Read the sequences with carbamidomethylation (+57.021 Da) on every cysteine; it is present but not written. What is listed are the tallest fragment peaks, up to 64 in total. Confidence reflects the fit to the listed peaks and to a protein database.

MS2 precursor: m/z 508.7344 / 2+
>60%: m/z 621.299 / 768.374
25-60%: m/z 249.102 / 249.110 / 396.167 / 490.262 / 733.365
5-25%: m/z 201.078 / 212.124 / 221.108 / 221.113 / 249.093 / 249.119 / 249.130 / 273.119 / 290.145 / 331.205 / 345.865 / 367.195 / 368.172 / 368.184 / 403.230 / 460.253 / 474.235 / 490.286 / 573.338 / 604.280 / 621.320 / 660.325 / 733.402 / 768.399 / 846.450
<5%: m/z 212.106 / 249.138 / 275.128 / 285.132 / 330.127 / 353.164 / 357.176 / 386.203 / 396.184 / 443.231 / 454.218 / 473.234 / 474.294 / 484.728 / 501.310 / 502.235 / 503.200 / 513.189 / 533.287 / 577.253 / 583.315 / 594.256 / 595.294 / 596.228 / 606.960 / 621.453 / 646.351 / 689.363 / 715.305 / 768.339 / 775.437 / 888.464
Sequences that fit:
1. [-17.0265]-QHFMSIDR (0.99)
Molecular formula: C44H65N13O13S; Bonds covered: 5 of 7; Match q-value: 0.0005; Neutral mass: 1015.454 Da
Marked peaks:
b2 249.102
y2-NH3 273.119
y2 290.145
a3 368.172
y3-NH3 386.203
b3 396.167
y3 403.230
y4-NH3 473.234
y4 490.262
b5-H2O 596.228
y5-NH3 604.280
y5 621.299
y6 768.374

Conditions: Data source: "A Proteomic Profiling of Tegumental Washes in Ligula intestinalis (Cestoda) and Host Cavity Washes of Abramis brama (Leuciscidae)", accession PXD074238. The sample: extract: PBS wash with protease inhibitors. Proteolysis: trypsin. Tandem mass spectra were obtained on timsTOF Pro.